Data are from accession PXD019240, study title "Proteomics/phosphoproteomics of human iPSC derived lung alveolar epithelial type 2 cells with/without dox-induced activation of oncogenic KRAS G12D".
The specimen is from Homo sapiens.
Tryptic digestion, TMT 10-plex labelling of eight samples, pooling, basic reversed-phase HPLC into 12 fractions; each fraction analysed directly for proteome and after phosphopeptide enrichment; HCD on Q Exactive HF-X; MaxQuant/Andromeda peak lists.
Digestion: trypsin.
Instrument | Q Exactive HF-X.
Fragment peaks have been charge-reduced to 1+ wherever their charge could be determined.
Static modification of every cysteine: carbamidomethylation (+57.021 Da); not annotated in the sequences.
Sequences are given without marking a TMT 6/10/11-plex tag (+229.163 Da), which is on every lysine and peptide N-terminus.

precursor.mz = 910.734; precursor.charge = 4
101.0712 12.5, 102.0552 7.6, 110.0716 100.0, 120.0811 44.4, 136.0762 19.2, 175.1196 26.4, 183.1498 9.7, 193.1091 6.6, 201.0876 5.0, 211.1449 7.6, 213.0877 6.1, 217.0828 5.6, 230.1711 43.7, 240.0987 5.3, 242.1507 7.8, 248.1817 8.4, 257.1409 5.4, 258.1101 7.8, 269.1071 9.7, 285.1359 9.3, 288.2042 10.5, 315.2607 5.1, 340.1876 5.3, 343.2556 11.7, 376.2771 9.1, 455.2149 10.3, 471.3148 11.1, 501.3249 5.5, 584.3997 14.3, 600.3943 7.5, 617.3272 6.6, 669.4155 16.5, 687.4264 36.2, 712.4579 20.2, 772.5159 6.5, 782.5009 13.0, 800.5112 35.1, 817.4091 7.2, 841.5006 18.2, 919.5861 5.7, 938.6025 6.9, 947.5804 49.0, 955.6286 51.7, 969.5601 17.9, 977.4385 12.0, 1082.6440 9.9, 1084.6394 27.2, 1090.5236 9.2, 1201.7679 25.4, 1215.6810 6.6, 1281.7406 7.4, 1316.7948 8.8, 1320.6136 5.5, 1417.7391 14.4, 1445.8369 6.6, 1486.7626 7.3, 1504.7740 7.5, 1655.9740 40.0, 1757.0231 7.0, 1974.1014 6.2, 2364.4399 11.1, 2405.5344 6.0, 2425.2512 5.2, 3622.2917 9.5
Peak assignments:
| m/z | ion |
|---|---|
| 110.07 | imm H |
| 955.63 | y6 |
| 947.58 | b7 |
| 120.08 | imm F |
| 230.17 | cleaved tag |
| 1655.97 | y12 |
| 687.43 | b5 |
| 800.51 | b6 |
| 1084.64 | b8 |
| 175.12 | y1 |
| 1201.77 | y8 |
| 136.08 | imm Y |
| 669.42 | b5-H2O |
| 1417.74 | b11 |
| 782.50 | b6-H2O |
| 101.07 | imm Q |
| 343.26 | b1 |
| 455.21 | int. PLED |
| 183.15 | int. PL-CO |
| 269.11 | int. HM |
| 285.14 | int. FH |
| 1316.79 | y9 |
| 102.06 | imm E |
| 211.14 | int. PL |
| 600.39 | b4 |
| 1504.77 | b12 |
| 1486.76 | b12-H2O |
| 1757.02 | y13 |
| 938.60 | y6-NH3 |
| 1445.84 | y10 |
| 1215.68 | b9 |
| 772.52 | a6 |
| 919.59 | a7 |
| 217.08 | int. SE |
| 501.32 | b3 |
| 257.14 | int. FH-CO |
| 340.19 | int. PLE |
| 2425.25 | y19 |
| 315.26 | a1 |
Match: IGTVSIFHMSDSYSETPLEDFVPQKVVR
Posterior probability: 0.99
Molecular formula: C159[13C]8H261N37[15N]2O49S
Matched intensity: 75%
Backbone bonds with an ion: 17 of 27
Source protein: Protein RRP5 homolog (PDCD11, Q14690)
Protein's organism: Homo sapiens
Neutral mass: 3638.907 Da
Order not fixed by the main ion series: G2-T3, S10-D11, Y13-E15, P17-L18, F21-V22, P23-V27